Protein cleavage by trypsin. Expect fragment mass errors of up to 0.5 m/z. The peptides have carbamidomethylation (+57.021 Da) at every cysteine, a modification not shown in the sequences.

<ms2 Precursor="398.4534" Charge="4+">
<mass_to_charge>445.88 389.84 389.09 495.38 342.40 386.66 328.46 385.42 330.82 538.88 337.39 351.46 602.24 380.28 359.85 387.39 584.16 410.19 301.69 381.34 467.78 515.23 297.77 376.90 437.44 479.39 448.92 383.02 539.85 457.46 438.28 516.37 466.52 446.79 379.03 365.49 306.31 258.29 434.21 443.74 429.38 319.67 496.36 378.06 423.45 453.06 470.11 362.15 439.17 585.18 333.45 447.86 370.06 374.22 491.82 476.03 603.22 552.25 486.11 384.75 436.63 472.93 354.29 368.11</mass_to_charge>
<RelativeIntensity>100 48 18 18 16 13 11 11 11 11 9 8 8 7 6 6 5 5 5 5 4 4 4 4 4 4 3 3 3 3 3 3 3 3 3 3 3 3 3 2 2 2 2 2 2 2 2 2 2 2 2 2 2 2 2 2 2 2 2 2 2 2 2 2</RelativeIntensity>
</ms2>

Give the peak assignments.
330.82 y8+++
342.40 b6-H2O++
386.66 b7++ or b10+++
434.21 y3
445.88 y7++
495.38 y8++
515.23 b4
538.88 y9++
602.24 b5
603.22 b5 isotope

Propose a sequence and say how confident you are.
KQEESVAKQEQMR (almost certain, 99%)